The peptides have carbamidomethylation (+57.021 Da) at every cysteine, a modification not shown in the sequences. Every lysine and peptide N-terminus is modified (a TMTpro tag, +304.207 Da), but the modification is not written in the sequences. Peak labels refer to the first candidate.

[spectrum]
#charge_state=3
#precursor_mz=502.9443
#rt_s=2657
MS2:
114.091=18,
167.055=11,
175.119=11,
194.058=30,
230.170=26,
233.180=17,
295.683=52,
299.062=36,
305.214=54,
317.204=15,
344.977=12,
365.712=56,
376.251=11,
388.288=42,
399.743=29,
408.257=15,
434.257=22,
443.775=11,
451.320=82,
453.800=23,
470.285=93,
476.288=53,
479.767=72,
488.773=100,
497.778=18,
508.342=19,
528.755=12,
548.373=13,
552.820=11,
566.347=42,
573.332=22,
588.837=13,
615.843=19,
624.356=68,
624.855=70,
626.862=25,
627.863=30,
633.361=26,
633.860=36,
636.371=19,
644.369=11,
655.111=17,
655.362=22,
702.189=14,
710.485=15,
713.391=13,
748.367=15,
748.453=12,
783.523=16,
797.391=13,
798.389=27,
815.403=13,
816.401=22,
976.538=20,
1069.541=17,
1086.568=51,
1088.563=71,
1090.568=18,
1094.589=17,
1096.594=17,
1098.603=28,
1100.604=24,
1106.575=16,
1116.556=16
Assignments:
| m/z | ion |
|---|---|
| 295.683 | b2^2+ |
| 305.214 | tag ion |
| 365.712 | b4-H3PO4^2+ |
| 434.257 | b1 |
| 451.320 | y1 |
| 470.285 | p-H3PO4^3+ |
| 479.767 | b6-H3PO4^2+ |
| 528.755 | b6^2+ |
| 566.347 | y2 |
| 573.332 | b2-NH3 |
| 644.369 | b3-NH3 |
| 748.453 | y4-H3PO4 |
Peptide: ERAS(ph)LDK (0.99)
Chemical formula: C49[13C]14H110N13[15N]4O22P | Calculated monoisotopic mass: 1505.8100 Da | Mass error: +0.7 ppm | Share of listed intensity explained: 29% | Backbone bonds with an ion: 4 of 6 | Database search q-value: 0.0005 | Taxon: Homo sapiens | Observed mass: 1505.811 Da

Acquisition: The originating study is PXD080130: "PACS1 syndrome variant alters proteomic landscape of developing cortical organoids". This one is from Homo sapiens. Organoids were sonicated and digested with trypsin on S-Traps, then labelled in five TMTpro 16-plexes with a pooled reference channel. Peptides were split for high-pH reverse-phase fractionation (8 fractions) and Fe-NTA phosphopeptide enrichment (5 fractions), then analysed on an Orbitrap Fusion Lumos. The sample: material: cortical organoids. Peptides were generated by digestion with trypsin. Fragmentation by HCD; spectra measured on Orbitrap Fusion Lumos.